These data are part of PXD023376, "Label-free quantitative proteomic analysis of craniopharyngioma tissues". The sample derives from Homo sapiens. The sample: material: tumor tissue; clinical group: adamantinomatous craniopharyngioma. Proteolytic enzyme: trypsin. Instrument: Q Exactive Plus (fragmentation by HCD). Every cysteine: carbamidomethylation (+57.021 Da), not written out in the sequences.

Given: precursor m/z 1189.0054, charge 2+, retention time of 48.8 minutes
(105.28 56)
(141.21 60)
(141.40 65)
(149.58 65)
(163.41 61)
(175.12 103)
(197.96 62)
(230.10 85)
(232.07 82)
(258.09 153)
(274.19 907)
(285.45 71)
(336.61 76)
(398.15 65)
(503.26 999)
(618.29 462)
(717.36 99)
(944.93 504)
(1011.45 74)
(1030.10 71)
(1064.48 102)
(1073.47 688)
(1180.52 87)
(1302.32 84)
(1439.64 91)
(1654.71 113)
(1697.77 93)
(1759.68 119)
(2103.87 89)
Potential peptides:
#1 ACPCPHTNSFATGCVVN[Deamidated]GGDVR, 90%
Molecular formula: C96H149N31O34S3 | Calculated monoisotopic mass: 2376.0045 Da | Precursor error: -3.5 ppm | Intensity explained: 80% | Bond coverage: 8 of 21 | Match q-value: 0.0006 | Neutral mass: 2375.996 Da | Residues the ladder does not order: A1-C2, P3-C4, P5-N8, S9-V15, G18-D20
Annotation: 175.12: y1, 274.19: y2, 503.26: y5, 618.29: y6, 717.36: y7, 1439.64: y14, 944.93: y18 2+, 1073.47: y20 2+, 232.07: b2, 2103.87: b20, 1064.48: y20-H2O 2+, 1180.52: precursor-NH3 2+, 230.10: CP-CO internal, 258.09: CP internal